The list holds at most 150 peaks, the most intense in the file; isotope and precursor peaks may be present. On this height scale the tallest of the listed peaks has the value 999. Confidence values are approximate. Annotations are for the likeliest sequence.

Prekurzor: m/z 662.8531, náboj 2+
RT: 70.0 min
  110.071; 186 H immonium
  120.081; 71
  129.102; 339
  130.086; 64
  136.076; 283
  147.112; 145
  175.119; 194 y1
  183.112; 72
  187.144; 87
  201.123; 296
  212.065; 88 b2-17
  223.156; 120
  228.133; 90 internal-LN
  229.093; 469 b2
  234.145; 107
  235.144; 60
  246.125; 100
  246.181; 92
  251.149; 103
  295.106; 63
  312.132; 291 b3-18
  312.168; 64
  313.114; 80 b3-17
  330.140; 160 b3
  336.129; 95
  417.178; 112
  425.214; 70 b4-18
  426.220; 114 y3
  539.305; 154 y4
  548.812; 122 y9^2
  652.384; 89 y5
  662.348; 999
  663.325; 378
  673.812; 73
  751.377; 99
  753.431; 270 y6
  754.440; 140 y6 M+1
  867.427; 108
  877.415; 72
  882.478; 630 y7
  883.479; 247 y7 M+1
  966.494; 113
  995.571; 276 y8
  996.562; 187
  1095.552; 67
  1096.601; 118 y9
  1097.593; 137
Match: NNTIETILNHR
Match confidence: 0.99
Competing matches: none
Theoretical neutral mass: 1323.6895 Da; Backbone bonds with an ion: 8 of 10; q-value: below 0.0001; From protein: NfrA (BATR1942_16965, A0ABM5M2L0); Residues: 2-12; Taxon: Bacillus atrophaeus

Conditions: The sample derives from Bacillus atrophaeus ATCC 9372. Sample conditions: strain: ATCC 9372; material: spores; extract: SDS-PAGE single band, trypsin digest. Protein digestion was performed with trypsin. The spectra were recorded on Q Exactive HF.